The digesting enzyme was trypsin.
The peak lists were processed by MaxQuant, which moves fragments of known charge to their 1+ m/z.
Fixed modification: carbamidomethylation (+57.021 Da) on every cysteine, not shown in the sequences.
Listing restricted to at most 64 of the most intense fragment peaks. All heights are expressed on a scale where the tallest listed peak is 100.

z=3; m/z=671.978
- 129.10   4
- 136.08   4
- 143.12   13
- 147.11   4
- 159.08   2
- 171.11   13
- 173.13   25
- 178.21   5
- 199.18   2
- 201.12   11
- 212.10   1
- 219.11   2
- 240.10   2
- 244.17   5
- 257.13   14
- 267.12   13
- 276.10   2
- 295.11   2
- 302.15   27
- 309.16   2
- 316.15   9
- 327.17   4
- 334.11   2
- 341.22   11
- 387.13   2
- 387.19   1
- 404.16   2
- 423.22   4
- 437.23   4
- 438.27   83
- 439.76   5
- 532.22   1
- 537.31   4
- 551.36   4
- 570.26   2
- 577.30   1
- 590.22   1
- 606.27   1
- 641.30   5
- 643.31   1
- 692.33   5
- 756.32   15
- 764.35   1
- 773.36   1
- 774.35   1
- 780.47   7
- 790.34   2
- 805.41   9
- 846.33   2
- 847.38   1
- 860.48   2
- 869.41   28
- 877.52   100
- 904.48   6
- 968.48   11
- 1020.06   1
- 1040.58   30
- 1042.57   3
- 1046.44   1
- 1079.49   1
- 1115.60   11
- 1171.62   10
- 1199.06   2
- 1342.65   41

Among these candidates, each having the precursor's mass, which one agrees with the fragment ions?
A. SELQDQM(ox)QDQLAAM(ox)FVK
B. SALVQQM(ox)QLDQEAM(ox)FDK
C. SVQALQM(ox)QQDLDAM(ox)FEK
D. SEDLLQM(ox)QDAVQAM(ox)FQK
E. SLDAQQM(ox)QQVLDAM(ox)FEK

Candidate E, SLDAQQM(ox)QQVLDAM(ox)FEK. Series b and y, matched ions: 1 for A, 3 for B, 6 for C, 1 for D and 12 for E.

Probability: 99%
Matched peaks:
869.41 → y7
173.13 → a2
756.32 → y6
341.22 → internal-QVL
201.12 → b2
968.48 → y8
805.41 → y7-CH4SO
316.15 → b3
904.48 → y8-CH4SO
692.33 → y6-CH4SO
641.30 → y5
147.11 → y1
423.22 → y3
129.10 → y1-H2O
404.16 → internal-QQM(ox)
790.34 → b7
334.11 → internal-DAM(ox)
570.26 → y4
532.22 → internal-QQM(ox)Q
577.30 → y5-CH4SO
387.19 → b4
643.31 → b6